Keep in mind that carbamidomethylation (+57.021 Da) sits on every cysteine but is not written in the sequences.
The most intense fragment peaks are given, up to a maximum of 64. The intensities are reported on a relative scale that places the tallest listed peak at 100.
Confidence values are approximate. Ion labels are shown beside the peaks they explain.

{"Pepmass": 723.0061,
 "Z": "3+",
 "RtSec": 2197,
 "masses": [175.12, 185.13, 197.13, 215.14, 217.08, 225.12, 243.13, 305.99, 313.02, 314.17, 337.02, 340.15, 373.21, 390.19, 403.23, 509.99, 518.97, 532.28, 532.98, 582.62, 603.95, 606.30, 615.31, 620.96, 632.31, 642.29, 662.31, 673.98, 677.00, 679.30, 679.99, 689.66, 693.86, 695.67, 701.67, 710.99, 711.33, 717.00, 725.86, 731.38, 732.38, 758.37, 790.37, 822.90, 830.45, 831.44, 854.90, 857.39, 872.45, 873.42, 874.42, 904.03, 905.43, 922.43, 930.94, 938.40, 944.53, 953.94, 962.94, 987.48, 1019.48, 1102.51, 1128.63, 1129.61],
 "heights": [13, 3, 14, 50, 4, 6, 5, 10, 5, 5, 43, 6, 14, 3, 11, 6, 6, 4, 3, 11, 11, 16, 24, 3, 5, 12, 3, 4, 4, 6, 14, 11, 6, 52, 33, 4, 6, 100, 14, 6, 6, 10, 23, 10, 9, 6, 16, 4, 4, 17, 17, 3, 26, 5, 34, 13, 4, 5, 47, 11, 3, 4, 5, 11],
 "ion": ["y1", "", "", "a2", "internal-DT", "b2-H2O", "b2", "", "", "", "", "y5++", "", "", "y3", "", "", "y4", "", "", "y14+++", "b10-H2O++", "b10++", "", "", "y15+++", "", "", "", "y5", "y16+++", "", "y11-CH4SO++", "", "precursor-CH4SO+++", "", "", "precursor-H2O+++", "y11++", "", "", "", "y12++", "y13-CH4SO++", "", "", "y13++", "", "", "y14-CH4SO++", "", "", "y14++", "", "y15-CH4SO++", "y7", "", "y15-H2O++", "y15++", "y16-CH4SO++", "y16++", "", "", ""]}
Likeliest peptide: ELDTEEKRLDQMM[Oxidation]EVER (more likely than not, 80%) or ELDTEEKRLDQM[Oxidation]MEVER (less likely, 20%)
The peaks do not settle the modification site.
Species: Homo sapiens

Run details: Taxonomy: Homo sapiens. Digest: trypsin. Ions fragmented via HCD.